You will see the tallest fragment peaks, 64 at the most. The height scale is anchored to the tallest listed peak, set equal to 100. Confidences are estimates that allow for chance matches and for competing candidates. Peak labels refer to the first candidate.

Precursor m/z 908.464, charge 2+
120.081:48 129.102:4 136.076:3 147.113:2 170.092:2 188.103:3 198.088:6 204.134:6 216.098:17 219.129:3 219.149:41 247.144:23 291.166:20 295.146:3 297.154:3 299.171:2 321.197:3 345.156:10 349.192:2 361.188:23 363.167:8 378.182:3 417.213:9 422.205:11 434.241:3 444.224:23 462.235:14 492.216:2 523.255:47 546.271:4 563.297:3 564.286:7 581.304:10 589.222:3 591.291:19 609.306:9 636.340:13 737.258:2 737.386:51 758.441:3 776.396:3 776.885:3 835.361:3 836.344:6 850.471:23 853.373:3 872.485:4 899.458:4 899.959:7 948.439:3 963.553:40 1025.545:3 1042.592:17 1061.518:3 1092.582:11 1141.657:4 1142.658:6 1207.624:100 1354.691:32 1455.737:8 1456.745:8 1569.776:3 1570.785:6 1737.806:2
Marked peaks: 147.113 y1, 204.134 y2, 291.166 y3, 422.205 y4, 523.255 y5, 636.340 y6, 737.386 y7, 850.471 y8, 963.553 y9, 1207.624 y11, 1354.691 y12, 1455.737 y13, 1569.776 y14, 247.144 b2, 361.188 b3, 462.235 b4, 609.306 b5, 853.373 b7, 129.102 y1-H2O, 776.396 y14-H2O(2+), 776.885 y14-NH3(2+), 444.224 b4-H2O, 591.291 b5-H2O, 835.361 b7-H2O, 836.344 b7-NH3, 948.439 b8-H2O, 219.149 a2, 434.241 a4, 581.304 a5, 899.458 precursor-H2O(2+), 899.959 precursor-NH3(2+), 188.103 int(NT-CO), 198.088 int(NT-H2O), 216.098 int(NT), 345.156 int(NTF-H2O), 363.167 int(NTF), 120.081 imm. F, 1456.745 y13 iso1, 1570.785 y14 iso1
Candidate: FVNTFN[Deamidated]ELITITMSGK (prob. 99%)
PTMs: deamidation on N6
Molecular formula: C82H130N18O26S
Cleavages seen: 13 of 15
From protein: Solute carrier family 15 member 1 (SLC15A1, P46059)
Location: 490-505
Taxon: Homo sapiens
Residues the ladder does not order: F1-V2, N6-E7

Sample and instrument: The analysed material came from Homo sapiens. Digestion was done with trypsin. Fragmentation by HCD.